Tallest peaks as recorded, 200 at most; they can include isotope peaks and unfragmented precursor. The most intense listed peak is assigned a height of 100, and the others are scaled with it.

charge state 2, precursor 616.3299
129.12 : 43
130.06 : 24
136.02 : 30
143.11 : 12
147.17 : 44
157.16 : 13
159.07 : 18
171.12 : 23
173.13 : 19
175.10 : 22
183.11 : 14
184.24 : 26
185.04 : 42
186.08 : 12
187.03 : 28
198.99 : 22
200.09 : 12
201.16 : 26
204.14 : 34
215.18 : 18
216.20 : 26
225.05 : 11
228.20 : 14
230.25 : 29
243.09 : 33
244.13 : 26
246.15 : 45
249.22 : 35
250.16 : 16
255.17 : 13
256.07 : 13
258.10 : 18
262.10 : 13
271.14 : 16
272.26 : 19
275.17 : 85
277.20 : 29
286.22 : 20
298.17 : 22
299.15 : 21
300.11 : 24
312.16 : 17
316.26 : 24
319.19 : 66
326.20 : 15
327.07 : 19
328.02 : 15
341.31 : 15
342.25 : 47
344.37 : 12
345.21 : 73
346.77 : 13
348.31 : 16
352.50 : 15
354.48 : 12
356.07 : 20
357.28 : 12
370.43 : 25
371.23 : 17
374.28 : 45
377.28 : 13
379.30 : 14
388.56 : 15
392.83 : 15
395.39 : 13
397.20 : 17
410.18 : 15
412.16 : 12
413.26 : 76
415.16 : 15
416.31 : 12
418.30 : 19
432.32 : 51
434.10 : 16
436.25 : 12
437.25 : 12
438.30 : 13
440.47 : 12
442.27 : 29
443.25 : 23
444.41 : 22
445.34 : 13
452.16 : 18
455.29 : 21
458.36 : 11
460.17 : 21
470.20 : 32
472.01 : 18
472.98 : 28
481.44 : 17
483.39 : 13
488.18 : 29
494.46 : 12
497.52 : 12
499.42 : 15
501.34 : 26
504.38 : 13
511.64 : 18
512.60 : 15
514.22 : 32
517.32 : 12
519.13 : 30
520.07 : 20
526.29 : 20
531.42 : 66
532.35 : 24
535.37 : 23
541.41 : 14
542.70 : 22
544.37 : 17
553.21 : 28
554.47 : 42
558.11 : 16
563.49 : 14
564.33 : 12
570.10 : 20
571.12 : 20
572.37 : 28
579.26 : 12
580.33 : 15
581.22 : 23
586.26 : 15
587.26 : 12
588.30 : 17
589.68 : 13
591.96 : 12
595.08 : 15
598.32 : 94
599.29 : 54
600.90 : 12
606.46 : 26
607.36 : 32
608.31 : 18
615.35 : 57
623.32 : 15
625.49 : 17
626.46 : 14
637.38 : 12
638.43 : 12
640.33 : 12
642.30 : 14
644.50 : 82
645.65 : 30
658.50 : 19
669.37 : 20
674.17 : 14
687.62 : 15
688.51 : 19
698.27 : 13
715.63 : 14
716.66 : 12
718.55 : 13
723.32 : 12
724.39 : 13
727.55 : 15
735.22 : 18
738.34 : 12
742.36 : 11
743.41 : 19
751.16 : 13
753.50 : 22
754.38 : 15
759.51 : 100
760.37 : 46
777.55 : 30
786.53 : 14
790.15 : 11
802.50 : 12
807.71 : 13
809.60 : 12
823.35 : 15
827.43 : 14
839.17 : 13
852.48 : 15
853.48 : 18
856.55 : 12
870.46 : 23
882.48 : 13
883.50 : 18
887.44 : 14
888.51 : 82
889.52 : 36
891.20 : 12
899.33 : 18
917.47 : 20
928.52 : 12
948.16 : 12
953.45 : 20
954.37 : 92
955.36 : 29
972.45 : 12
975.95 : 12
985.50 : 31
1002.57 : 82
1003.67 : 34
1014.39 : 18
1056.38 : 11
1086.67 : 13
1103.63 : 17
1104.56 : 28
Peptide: GATNEDISVVVK - very strong, 99%
Chemical formula: C52H90N14O20
Calculated monoisotopic mass: 1230.6456 Da
Mass error: -0.3 ppm
Matched intensity: 20%
Bonds covered: 9 of 11
Measured neutral mass: 1230.645 Da
Order not shown by the fragments: G1-A2, S8-V9
Fragment ions:
129.12  b2+
147.17  y1+
228.20  y2-H2O+
230.25  b3+
246.15  y2+
326.20  b4-H2O+
345.21  y3+
531.42  y5+
532.35  y5+ M+1
588.30  b6+
607.36  precursor-H2O++
644.50  y6+
645.65  y6+ M+1
759.51  y7+
760.37  y7+ M+1
887.44  b9+
888.51  y8+
889.52  y8+ M+1
1002.57  y9+
1003.67  y9+ M+1
1103.63  y10+

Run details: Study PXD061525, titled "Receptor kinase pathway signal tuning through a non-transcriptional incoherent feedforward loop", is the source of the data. Organism(s): Arabidopsis thaliana. Experimental condition: treatment: CLE45 peptide; material: roots; dose: 20 nM; time: 3 h treatment; extract: anti-GFP immunoprecipitate, gel lane 15-250 kDa. The proteins underwent trypsin digestion. Spectra from Orbitrap Fusion. Fragments were measured at unit resolution, so match them within 0.5 m/z.